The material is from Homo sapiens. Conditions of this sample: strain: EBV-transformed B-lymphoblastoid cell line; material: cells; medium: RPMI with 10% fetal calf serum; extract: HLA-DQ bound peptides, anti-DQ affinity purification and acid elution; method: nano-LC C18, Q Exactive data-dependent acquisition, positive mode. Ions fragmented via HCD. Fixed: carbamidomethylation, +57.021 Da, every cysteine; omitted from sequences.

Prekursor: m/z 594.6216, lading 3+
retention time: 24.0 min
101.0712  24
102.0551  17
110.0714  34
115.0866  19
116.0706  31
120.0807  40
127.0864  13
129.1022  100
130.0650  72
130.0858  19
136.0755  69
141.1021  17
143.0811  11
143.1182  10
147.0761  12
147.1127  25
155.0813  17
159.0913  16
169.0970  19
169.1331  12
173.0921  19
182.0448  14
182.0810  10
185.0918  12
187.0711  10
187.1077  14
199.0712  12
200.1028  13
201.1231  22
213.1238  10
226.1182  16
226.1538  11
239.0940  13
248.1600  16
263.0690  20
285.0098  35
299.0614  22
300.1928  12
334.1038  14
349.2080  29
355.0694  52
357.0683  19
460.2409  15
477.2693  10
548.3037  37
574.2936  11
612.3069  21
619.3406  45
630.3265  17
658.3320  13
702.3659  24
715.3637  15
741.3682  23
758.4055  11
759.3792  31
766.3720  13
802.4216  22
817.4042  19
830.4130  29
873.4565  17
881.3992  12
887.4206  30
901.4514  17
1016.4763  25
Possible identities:
* DLRSWTAADM(ox)AAQTTK 0.99
Modified residues: oxidation on M10
Molecular formula: C74H120N22O27S
Calculated monoisotopic mass: 1780.8414 Da
Mass error: +0.9 ppm
Share of listed intensity explained: 44%
Cleavages seen: 11 of 15
Observed mass: 1780.843 Da
Order taken from the database: D1-W5
Interpreted peaks: y1-H2O = 129.1022 | y6 = 619.3406 | y5 = 548.3037 | b6 = 759.3792 | y2-NH3 2+ = 116.0706 | y3 = 349.2080 | b7 = 830.4130 | b9 = 1016.4763 | y1 = 147.1127 | Q immonium = 101.0712 | b6-H2O = 741.3682 | a7 = 802.4216 | a2 = 201.1231 | y8-CH4SO = 817.4042 | y1-NH3 = 130.0858 | a8 = 873.4565 | b8 = 901.4514 | W immonium = 159.0913 | y2 = 248.1600 | y4-NH3 = 460.2409 | int ADM(ox) = 334.1038 | b5 = 658.3320 | y7 = 766.3720 | y8 = 881.3992 | y4 = 477.2693